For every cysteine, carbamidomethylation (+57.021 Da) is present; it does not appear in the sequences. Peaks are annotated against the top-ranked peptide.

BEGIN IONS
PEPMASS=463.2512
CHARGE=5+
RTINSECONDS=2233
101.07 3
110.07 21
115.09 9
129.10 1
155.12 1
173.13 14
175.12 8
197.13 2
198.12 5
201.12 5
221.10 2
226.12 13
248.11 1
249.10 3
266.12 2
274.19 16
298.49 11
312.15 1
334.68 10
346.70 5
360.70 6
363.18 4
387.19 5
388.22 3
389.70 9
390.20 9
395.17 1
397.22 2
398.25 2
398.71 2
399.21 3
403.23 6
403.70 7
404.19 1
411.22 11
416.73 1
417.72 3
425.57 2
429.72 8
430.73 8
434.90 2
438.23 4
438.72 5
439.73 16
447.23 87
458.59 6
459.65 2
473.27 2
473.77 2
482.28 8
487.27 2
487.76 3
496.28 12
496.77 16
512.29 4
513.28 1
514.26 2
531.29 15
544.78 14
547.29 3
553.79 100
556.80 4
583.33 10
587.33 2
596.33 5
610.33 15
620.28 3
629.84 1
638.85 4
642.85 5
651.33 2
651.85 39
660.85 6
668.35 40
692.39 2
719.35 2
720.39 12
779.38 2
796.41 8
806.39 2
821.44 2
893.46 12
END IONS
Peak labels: y1 +R at 175.12 | y2 +V at 274.19 | y3 +E at 403.23 | y4 +Q at 531.29 | y5 +H at 668.35 | y5^2 at 334.68 | y6 +Q at 796.41 | y6^2 at 398.71 | y7 +P at 893.46 | y7^2 at 447.23 | y7^3 at 298.49 | y8^2 +V at 496.77 | y9^2 +T at 547.29 | b3 +RLQ at 398.25 | b4 +N at 512.29 | b5 +A at 583.33 | b6 +H at 720.39 | b6^2 at 360.70 | b7 +T at 821.44 | b7^2 at 411.22 | b8^2 +G at 439.73 | b9^2 +L at 496.28 | b10^2 +D at 553.79 | b11^2 +L at 610.33 | b12^2 +T at 660.85 | y4-H2O at 513.28 | y4-NH3 at 514.26 | y5-NH3 at 651.33 | y6-NH3 at 779.38 | y6-H2O^2 at 389.70 | y6-NH3^2 at 390.20 | y7-H2O^2 at 438.23 | y7-NH3^2 at 438.72 | b8-H2O^2 at 430.73 | b9-H2O^2 at 487.27 | b9-NH3^2 at 487.76 | b10-H2O^2 at 544.78 | b12-H2O^2 at 651.85 | a6 at 692.39 | parent-H2O^5 at 459.65 | internal-TV-CO at 173.13 | internal-VP at 197.13 | internal-PQ-CO at 198.12 | internal-TV at 201.12 | internal-PQ at 226.12 | internal-QH at 266.12 | internal-PQH at 363.18 | internal-TGLD at 387.19 | internal-HQE at 395.17 | internal-PQHQE at 620.28 | internal-PQHQEV at 719.35 | imm Q at 101.07 | imm H at 110.07
Proposed peptide: RLQNAHTGLDLTVPQHQEVR - confident, 99%
Mods: none | Theoretical neutral mass: 2311.2145 Da | Precursor error: +2.2 ppm | Matched intensity: 87% | Bonds covered: 17 of 19 | From protein: HCLS1-binding protein 3 (HS1BP3, Q53T59) | Residues: 12-31 | Taxon: Homo sapiens | Order not shown by the fragments: R1-Q3

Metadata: Source organism: Homo sapiens. Sample details: extract: whole proteome; method: triplex SILAC (light/medium/heavy), basic reversed-phase fractionation, Q Exactive; silac mix: light lenalidomide 1 uM, medium lenalidomide 10 uM, heavy DMSO; fraction: 05. Proteins were digested with trypsin. Frag. method: HCD.